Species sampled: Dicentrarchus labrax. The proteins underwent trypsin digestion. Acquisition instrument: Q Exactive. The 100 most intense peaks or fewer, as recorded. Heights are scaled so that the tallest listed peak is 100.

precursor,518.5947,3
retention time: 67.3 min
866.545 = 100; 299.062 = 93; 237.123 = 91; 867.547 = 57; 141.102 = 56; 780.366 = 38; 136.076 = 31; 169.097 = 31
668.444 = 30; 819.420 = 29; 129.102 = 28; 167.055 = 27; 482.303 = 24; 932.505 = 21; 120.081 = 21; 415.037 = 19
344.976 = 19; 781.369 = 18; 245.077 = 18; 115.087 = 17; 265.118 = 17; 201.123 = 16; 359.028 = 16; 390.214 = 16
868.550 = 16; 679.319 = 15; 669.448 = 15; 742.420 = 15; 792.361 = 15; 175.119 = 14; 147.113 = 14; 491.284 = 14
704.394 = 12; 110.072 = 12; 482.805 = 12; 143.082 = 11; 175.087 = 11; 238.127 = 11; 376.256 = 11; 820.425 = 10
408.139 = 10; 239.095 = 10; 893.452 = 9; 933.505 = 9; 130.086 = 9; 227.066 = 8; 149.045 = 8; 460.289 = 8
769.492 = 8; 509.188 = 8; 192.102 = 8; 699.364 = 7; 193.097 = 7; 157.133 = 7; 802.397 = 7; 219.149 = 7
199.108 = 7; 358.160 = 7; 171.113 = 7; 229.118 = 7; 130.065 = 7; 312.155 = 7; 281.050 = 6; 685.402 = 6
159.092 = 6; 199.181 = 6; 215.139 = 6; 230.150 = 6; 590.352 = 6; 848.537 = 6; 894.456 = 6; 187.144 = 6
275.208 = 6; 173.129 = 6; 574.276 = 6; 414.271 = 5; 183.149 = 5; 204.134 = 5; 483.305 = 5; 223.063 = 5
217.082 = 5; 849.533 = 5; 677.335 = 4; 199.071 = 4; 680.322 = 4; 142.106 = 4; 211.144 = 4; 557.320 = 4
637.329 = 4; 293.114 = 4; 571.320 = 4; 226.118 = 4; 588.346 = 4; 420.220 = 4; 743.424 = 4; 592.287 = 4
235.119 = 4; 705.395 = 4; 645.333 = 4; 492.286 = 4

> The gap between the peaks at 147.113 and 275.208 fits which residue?
A residue mass of 128.095, that of lysine (K), matches the observed gap of 128.095.

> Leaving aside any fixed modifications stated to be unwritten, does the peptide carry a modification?
The answer is no.

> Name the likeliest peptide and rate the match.
1. TYEDILDNVDTKK - almost certain, 99%

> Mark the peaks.
y1-H2O+ (129.102); y1-NH3+ (130.086); imm. Y (136.076); y1+ (147.113); a2+ (237.123); a2+ M+1 (238.127); b2+ (265.118); y2+ (275.208); internal-EDI (358.160); y3+ (376.256); internal-YED (408.139); y4+ (491.284); y4+ M+1 (492.286); b4+ (509.188); y5+ (590.352); y11++ (645.333); y6+ (704.394); y6+ M+1 (705.395); y7-NH3+ (802.397); y7+ (819.420); y7+ M+1 (820.425); y8+ (932.505); y8+ M+1 (933.505)

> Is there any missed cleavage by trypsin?
1 left uncut: after K12.

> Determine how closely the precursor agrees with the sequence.
Calculated m/z: 518.5946; error: +0.1 ppm.

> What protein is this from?
Sulfurtransferase (LOC127354484, A0A8P4KQJ4), residues 160 to 172.